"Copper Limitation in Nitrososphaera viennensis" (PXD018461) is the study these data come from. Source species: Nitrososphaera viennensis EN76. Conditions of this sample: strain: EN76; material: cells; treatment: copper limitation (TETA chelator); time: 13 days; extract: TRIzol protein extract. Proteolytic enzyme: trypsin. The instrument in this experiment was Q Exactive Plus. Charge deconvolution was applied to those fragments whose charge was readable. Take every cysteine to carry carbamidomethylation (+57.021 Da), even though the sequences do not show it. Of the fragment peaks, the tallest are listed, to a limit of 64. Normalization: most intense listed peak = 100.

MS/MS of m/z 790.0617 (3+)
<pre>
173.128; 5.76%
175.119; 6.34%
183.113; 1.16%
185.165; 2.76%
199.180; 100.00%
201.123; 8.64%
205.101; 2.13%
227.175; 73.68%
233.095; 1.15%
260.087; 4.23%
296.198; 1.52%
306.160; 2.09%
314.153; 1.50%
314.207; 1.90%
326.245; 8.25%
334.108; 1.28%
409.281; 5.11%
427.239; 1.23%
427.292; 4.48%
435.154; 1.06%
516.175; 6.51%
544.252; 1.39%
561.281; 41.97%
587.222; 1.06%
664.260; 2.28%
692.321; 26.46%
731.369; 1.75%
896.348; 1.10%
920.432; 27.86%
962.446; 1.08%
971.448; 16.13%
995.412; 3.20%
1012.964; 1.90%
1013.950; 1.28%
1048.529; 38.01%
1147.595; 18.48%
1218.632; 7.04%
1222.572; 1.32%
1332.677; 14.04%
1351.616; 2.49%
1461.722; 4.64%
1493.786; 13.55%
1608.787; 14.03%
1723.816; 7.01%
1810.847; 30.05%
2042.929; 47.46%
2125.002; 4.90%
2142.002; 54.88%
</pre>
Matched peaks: y1 at 175.119, y2 at 306.160, y5 at 561.281, y6 at 692.321, y8 at 920.432, y9 at 1048.529, y10 at 1147.595, y11 at 1218.632, y12 at 1332.677, y13 at 1461.722, y13²⁺ at 731.369, y14 at 1608.787, y15 at 1723.816, y16 at 1810.847, y17²⁺ at 971.448, y18 at 2042.929, y19 at 2142.002, b2 at 227.175, b3 at 326.245, b4 at 427.292, y5-NH3 at 544.252, y17-H2O²⁺ at 962.446, y18-H2O²⁺ at 1012.964, b4-H2O at 409.281, a2 at 199.180, int VT-CO at 173.128, int VT-H2O at 183.113, int VT at 201.123, int TM-CO at 205.101, int TM at 233.095, int IVT-H2O at 296.198, int IVT at 314.207, int MSD at 334.108, int TMSD at 435.154
Possible identities: {"LIVTMSDFENAVKEVMPSAMR": "99%"}
Calculated mass: 2367.1637 Da
Mass error: -0.2 ppm
Backbone bonds with an ion: 16 of 20
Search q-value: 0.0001
From protein: AAA family ATPase, CDC48 subfamily protein (cdc48-6, A0A060HU21)
Location: 418-438
Species: Nitrososphaera viennensis
Residues whose order the peaks leave open: E14-V15, P17-A19